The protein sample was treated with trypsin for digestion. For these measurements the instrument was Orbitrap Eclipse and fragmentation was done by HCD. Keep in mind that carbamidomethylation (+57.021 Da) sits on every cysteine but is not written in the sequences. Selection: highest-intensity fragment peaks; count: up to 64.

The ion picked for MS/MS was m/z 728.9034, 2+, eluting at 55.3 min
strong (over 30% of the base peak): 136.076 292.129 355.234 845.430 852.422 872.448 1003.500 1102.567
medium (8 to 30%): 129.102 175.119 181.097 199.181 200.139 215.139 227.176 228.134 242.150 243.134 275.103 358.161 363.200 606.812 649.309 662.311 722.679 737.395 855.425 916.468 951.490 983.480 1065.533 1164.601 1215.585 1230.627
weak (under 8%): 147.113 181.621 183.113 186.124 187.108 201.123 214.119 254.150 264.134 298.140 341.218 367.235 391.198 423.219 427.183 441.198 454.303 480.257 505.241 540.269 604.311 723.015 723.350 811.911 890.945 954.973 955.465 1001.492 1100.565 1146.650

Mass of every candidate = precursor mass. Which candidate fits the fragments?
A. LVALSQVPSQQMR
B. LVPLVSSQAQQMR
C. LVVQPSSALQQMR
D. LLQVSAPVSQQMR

D, namely LLQVSAPVSQQMR.

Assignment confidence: 0.99
Fragment assignments: [(175.119, "y1+"), (199.181, "a2+"), (227.176, "b2+"), (341.218, "int. LQV"), (355.234, "b3+"), (423.219, "y7++"), (454.303, "b4+"), (606.812, "y11-H2O++"), (649.309, "y5+"), (845.430, "y7+"), (916.468, "y8+"), (1003.500, "y9+"), (1102.567, "y10+"), (1230.627, "y11+")]